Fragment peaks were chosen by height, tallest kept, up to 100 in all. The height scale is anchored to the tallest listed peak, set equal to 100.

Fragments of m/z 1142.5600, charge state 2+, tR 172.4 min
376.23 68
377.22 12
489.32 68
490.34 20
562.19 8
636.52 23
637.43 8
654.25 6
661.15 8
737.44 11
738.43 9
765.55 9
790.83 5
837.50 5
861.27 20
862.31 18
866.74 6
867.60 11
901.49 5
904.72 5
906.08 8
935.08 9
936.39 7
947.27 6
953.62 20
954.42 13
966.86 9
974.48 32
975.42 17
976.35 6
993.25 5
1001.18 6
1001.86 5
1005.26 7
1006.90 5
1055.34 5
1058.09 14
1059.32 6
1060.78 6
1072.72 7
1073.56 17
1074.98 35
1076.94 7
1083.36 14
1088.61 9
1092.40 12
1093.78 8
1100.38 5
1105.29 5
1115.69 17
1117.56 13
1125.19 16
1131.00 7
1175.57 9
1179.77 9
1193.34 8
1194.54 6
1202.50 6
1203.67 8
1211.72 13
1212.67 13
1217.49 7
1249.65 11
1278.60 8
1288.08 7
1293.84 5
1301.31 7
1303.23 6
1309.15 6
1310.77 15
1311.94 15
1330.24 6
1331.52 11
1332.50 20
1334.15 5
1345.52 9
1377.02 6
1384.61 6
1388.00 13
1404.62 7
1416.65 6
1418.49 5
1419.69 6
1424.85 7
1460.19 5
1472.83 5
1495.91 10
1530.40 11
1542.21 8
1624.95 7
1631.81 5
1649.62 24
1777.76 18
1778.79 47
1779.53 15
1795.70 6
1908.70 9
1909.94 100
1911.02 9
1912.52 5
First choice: (ac)-M(ox)EGDAVEAIVEESETFIK(tmt)
Posterior probability: 99%
Other contenders: nothing close
Formula: C96[13C]4H159N20[15N]O37S
Bond coverage: 9 of 17
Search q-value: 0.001
From protein: Transcriptional repressor CTCF (CTCF, P49711)
Order not shown by the fragments: M1-A5, V6-A8, S13-E14, I17-K18
What each peak is: b3 or y1 at 376.23; y2 at 489.32; y2 iso1 at 490.34; b5 at 562.19; y3 at 636.52; y3 iso1 at 637.43; y4 at 737.44; b8 at 861.27; y6 at 953.62; y6 iso1 at 954.42; b9 at 974.48; b9 iso1 at 975.42; b10 at 1073.56; b11 at 1202.50; y8 at 1211.72; y9-NH3 at 1293.84; y9 at 1310.77; b12 at 1331.52; b16-H2O at 1777.76; b16 at 1795.70

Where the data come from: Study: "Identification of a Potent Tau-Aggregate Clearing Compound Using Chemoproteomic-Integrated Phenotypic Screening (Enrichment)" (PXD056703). Sample from Homo sapiens. Conditions of this sample: strain: SH-SY5Y; material: cell lysate; extract: streptavidin enrichment of probe-labelled proteins. The protease used was trypsin. The measurements used Orbitrap Fusion Lumos as the mass spectrometer and CID for fragmentation. Fragments were measured at unit resolution, so match them within 0.5 m/z.